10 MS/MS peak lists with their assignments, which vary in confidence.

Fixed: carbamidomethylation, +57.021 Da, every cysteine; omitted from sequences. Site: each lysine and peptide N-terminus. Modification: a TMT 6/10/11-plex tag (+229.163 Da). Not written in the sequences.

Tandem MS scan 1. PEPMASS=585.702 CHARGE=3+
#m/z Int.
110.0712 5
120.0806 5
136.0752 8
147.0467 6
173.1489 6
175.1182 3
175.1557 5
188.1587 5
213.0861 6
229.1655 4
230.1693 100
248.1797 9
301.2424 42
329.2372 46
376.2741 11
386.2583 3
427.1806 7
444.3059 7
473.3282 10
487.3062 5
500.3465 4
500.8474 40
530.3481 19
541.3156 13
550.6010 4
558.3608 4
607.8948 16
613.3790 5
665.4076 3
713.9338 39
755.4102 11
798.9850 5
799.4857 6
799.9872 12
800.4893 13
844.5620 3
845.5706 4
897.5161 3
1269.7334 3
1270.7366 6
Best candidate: VPDVDIKGPK
Match probability: 99%
Molecular formula: C72[13C]12H142N15[15N]3O21 | Species: Mus musculus | Residues whose order the peaks leave open: none
Marked peaks: 230.1693 = whole tag | 329.2372 = b1 | 301.2424 = a1 | 500.8474 = y5++ | 713.9338 = y9++ | 530.3481 = y3 | 607.8948 = y7++ | 541.3156 = b3 | 755.4102 = b5 | 376.2741 = y1 | 473.3282 = y2 | 427.1806 = int PDVD | 444.3059 = y4++ | 213.0861 = int PD | 613.3790 = b7++ | 558.3608 = y6++ | 665.4076 = y8++ | 897.5161 = int PDVDIK

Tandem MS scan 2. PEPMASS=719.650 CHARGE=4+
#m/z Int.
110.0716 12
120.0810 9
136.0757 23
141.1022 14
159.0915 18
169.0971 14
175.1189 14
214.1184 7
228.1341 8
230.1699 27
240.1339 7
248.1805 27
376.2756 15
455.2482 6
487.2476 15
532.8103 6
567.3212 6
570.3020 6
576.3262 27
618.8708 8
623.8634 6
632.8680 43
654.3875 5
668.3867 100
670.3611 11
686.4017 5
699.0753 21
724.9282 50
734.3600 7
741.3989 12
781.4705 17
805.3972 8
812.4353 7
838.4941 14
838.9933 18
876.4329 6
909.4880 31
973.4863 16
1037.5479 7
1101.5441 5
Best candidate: EKSNFSLAILNVGAPAAGM(+15.99)NAAVR
Match probability: 99%
Molecular formula: C120[13C]8H213N33[15N]2O37S | Species: Mus musculus | Residues whose order the peaks leave open: E1-F5, G13-A14, G18-V23
Marked peaks: 668.3867 = b8++ | 724.9282 = b9++ | 632.8680 = b7++ | 909.4880 = y10-CH4SO | 230.1699 = whole tag | 576.3262 = b6++ | 838.9933 = b11++ isotope | 781.4705 = b10++ | 973.4863 = y10 | 487.2476 = y10++ | 169.0971 = int AP | 838.4941 = b11++ | 175.1189 = y1 | 141.1022 = int AP-CO | 741.3989 = y8-CH4SO | 670.3611 = y7-CH4SO | 120.0810 = immonium F | 805.3972 = y8 | 228.1341 = int LN | 1037.5479 = y12-CH4SO | 214.1184 = int NV | 734.3600 = y7 | 812.4353 = y9-CH4SO | 240.1339 = int APA | 876.4329 = y9 | 455.2482 = y10-CH4SO++ | 623.8634 = b7-H2O++ | 532.8103 = b5++ | 567.3212 = b6-H2O++ | 1101.5441 = y12

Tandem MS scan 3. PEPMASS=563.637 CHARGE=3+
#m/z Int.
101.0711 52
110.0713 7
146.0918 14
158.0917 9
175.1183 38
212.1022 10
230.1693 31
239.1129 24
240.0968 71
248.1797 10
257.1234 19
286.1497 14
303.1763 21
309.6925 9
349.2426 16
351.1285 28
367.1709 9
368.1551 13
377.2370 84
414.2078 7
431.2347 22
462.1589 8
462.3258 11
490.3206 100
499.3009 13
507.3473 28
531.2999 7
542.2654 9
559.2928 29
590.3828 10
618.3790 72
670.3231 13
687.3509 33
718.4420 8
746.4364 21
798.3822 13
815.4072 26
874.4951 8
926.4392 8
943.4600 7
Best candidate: FLQQQQQQQQR
Match probability: 99%
Molecular formula: C69[13C]4H118N23[15N]O22 | Species: Mus musculus | Residues whose order the peaks leave open: none
Marked peaks: 490.3206 = b2 | 377.2370 = b1 | 618.3790 = b3 | 101.0711 = immonium Q | 175.1183 = y1 | 687.3509 = y5 | 230.1693 = whole tag | 559.2928 = y4 | 815.4072 = y6 | 431.2347 = y3 | 746.4364 = b4 | 303.1763 = y2 | 257.1234 = int QQ | 349.2426 = a1 | 286.1497 = y2-NH3 | 670.3231 = y5-NH3 | 798.3822 = y6-NH3 | 462.3258 = a2 | 590.3828 = a3 | 158.0917 = y1-NH3 | 542.2654 = y4-NH3 | 926.4392 = y7-NH3 | 874.4951 = b5 | 718.4420 = a4 | 943.4600 = y7 | 414.2078 = y3-NH3

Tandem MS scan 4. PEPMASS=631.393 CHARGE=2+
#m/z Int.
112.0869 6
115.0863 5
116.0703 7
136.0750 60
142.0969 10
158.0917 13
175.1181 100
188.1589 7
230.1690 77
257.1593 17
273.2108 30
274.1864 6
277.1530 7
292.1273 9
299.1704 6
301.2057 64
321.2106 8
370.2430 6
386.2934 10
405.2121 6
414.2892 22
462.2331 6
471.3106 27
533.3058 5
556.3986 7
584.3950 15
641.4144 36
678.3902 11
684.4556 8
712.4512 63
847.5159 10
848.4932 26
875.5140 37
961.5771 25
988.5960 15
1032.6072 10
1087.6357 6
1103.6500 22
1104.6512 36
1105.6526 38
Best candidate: AIGIGAYLVR
Match probability: 50%
Also possible: ALGIGAYLVR, probability 50%
Marked peaks, assuming the first: 175.1181 = y1 | 230.1690 = whole tag | 301.2057 = b1 | 712.4512 = b6 | 136.0750 = immonium Y | 875.5140 = b7 | 641.4144 = b5 | 273.2108 = a1 | 471.3106 = b3 | 848.4932 = y8 | 961.5771 = y9 | 414.2892 = b2 | 257.1593 = y2-NH3 | 584.3950 = b4 | 988.5960 = b8 | 158.0917 = y1-NH3 | 678.3902 = y6 | 386.2934 = a2 | 847.5159 = a7 | 292.1273 = int GAY | 684.4556 = a6 | 277.1530 = int YL | 556.3986 = a4 | 405.2121 = int IGAY | 112.0869 = immonium R-NH3 | 299.1704 = int GIGA | 274.1864 = y2 | 370.2430 = y3-NH3 | 533.3058 = y4-NH3

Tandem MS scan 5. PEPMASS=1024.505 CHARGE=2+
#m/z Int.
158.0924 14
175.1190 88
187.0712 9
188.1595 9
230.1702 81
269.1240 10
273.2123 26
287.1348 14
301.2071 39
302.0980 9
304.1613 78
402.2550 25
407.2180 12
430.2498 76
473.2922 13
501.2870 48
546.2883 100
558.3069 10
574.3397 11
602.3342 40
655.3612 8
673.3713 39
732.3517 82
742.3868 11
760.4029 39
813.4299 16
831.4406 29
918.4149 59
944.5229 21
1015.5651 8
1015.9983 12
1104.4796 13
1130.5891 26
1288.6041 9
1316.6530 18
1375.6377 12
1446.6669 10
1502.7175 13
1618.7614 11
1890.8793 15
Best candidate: AEATASALADADADLEER
Match probability: 90%
Molecular formula: C81[13C]4H139N22[15N]O35 | Species: Mus musculus | Residues whose order the peaks leave open: A11-D12, A13-D14, L15-E16
Marked peaks: 546.2883 = y4 | 175.1190 = y1 | 732.3517 = y6 | 230.1702 = whole tag | 304.1613 = y2 | 430.2498 = b2 | 918.4149 = y8 | 501.2870 = b3 | 602.3342 = b4 | 301.2071 = b1 | 760.4029 = b6 | 673.3713 = b5 | 831.4406 = b7 | 1130.5891 = b10 | 273.2123 = a1 | 402.2550 = a2 | 944.5229 = b8 | 1316.6530 = b12 | 813.4299 = b7-H2O | 158.0924 = y1-NH3 | 287.1348 = y2-NH3 | 1502.7175 = b14 | 473.2922 = a3 | 1104.4796 = y10 | 1015.9983 = precursor-NH3++ | 1375.6377 = y13 | 1618.7614 = y16 | 574.3397 = a4 | 742.3868 = b6-H2O | 1446.6669 = y14 | 1288.6041 = y12 | 187.0712 = int AD | 302.0980 = int DAD | 1015.5651 = b9 | 655.3612 = b5-H2O

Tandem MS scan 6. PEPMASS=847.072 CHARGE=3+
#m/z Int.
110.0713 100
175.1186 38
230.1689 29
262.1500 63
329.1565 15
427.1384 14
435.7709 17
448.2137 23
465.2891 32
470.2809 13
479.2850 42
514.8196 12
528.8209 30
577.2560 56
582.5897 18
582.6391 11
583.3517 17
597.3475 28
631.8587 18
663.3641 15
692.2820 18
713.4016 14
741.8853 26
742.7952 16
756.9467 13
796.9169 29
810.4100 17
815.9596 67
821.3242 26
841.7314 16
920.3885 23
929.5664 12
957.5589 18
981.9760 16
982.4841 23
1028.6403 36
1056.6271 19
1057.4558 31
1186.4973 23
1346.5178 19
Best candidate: RVSALNSVHCEHVEDEGESR
Match probability: 99%
Molecular formula: C100[13C]4H168N33[15N]O38S | Species: Mus musculus | Residues whose order the peaks leave open: R1-N6, G17-E18
Marked peaks: 110.0713 = immonium H | 262.1500 = y2 | 577.2560 = y5 | 479.2850 = b7++ | 175.1186 = y1 | 1028.6403 = a8 | 1057.4558 = y9 | 528.8209 = b8++ | 230.1689 = whole tag | 597.3475 = b9++ | 821.3242 = y7 | 741.8853 = b11++ | 448.2137 = y4 | 1186.4973 = y10 | 982.4841 = b15++ isotope | 920.3885 = y8 | 1056.6271 = b8 | 1346.5178 = y11 | 957.5589 = b7 | 692.2820 = y6 | 435.7709 = b6++ | 810.4100 = b12++ | 981.9760 = b15++ | 427.1384 = int HCE | 470.2809 = b7-H2O++ | 929.5664 = a7

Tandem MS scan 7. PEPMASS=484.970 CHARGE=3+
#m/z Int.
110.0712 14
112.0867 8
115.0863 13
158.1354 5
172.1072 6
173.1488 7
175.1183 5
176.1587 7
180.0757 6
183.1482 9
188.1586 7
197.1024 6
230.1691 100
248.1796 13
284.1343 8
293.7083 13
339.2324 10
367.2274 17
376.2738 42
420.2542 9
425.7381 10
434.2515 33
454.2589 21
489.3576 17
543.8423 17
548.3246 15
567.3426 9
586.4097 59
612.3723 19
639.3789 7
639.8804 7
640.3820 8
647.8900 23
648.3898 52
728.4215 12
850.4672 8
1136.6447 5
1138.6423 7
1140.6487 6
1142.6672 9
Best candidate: HSLSGRPLK
Match probability: 99%
Molecular formula: C59[13C]8H115N17[15N]2O16 | Species: Mus musculus | Residues whose order the peaks leave open: S4-R6
Marked peaks: 230.1691 = whole tag | 586.4097 = y3 | 376.2738 = y1 | 434.2515 = b6++ | 454.2589 = b2 | 543.8423 = y8++ | 367.2274 = b1 | 489.3576 = y2 | 110.0712 = immonium H | 293.7083 = y3++ | 425.7381 = b6-NH3++ | 339.2324 = a1 | 567.3426 = b3 | 850.4672 = b6-NH3 | 112.0867 = immonium R-NH3

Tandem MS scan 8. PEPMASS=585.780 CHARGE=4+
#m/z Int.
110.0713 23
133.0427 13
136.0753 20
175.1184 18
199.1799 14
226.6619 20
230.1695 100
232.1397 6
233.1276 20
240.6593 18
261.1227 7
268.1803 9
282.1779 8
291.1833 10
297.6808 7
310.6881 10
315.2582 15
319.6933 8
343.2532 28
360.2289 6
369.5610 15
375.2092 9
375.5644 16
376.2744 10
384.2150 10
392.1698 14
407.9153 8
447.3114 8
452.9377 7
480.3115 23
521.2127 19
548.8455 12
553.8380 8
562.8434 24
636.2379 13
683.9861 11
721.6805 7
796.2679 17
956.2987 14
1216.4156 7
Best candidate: IHTGEKPYCCDECGR
Match probability: 90%
Molecular formula: C91[13C]8H156N26[15N]2O31S3 | Residues whose order the peaks leave open: none
Marked peaks: 230.1695 = whole tag | 343.2532 = b1 | 562.8434 = b6++ | 480.3115 = b2 | 110.0713 = immonium H | 136.0753 = immonium Y | 233.1276 = int PY-CO | 521.2127 = y4 | 175.1184 = y1 | 240.6593 = b2++ | 796.2679 = y6 | 375.5644 = b6+++ | 315.2582 = a1 | 392.1698 = y3 | 956.2987 = y7 | 133.0427 = immonium C(cam) | 636.2379 = y5 | 384.2150 = b5++ | 310.6881 = b4-H2O++ | 291.1833 = b3++ | 375.2092 = b5-H2O++ | 407.9153 = b7+++ | 319.6933 = b4++ | 282.1779 = b3-H2O++ | 553.8380 = b6-H2O++ | 1216.4156 = y9 | 261.1227 = int PY | 232.1397 = y2

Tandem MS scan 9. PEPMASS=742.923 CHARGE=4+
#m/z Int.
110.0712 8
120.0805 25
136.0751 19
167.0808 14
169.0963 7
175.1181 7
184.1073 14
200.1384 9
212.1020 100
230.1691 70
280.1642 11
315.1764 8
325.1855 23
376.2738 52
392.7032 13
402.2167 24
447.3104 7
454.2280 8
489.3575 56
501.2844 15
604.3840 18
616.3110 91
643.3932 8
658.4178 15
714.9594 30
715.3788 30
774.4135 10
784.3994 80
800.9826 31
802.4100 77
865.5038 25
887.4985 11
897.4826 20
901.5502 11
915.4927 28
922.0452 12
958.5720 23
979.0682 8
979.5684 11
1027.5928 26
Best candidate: GDVDVSIPNIEGDLKGPSLDIK
Match probability: 99%
Molecular formula: C123[13C]12H225N28[15N]3O42 | Species: Mus musculus | Residues whose order the peaks leave open: G1-D2, G12-D13, P17-L19
Marked peaks: 212.1020 = int PN | 616.3110 = b4 | 784.3994 = b6-H2O | 802.4100 = b6 | 230.1691 = whole tag | 489.3575 = y2 | 376.2738 = y1 | 800.9826 = y11++ | 715.3788 = b5 | 714.9594 = y9++ | 915.4927 = b7 | 1027.5928 = y15++ | 865.5038 = y12++ | 402.2167 = b2 | 958.5720 = y7 | 325.1855 = int IPN | 897.4826 = b7-H2O | 604.3840 = y3 | 501.2844 = b3 | 658.4178 = y8++ | 184.1073 = int PN-CO | 922.0452 = y13++ | 901.5502 = y6 | 887.4985 = a7 | 979.5684 = y14++ isotope | 774.4135 = a6 | 643.3932 = int GDLK | 454.2280 = int PNIE | 979.0682 = y14++

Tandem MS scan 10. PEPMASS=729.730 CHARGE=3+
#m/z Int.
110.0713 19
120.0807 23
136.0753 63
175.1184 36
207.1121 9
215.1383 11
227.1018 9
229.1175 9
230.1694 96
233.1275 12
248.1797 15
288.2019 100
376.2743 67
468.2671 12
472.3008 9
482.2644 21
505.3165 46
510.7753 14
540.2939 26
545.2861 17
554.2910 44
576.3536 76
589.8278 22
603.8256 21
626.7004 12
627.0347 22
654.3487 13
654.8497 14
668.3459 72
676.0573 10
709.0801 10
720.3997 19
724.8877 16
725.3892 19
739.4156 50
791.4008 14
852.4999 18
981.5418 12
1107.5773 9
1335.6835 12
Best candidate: RFGFPEGSVELYAEK
Match probability: 99%
Molecular formula: C96[13C]8H157N21[15N]2O28 | Species: Mus musculus | Residues whose order the peaks leave open: R1-E6
Marked peaks: 230.1694 = whole tag | 576.3536 = y3 | 668.3459 = b10++ | 376.2743 = y1 | 136.0753 = immonium Y | 739.4156 = y4 | 505.3165 = y2 | 554.2910 = b8++ | 120.0807 = immonium F | 603.8256 = b9++ | 482.2644 = b6++ | 720.3997 = b4-NH3 | 725.3892 = b11++ isotope | 852.4999 = y5 | 545.2861 = b8-H2O++ | 724.8877 = b11++ | 510.7753 = b7++ | 1335.6835 = b10 | 981.5418 = y6 | 229.1175 = int VE | 1107.5773 = b8 | 227.1018 = int PE

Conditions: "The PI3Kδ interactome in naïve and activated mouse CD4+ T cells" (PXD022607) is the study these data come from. Origin (species): Mus musculus. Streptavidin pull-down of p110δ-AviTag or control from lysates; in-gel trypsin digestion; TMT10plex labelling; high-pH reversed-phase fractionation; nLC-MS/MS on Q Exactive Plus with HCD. Recorded for this sample: material: CD4+ T cell blasts; extract: streptavidin affinity purification; mixed: p110δ-AviTag vs control pull-down, unstimulated vs TCR-stimulated. The protease here was trypsin. Instrument: Q Exactive Plus (fragmentation by HCD).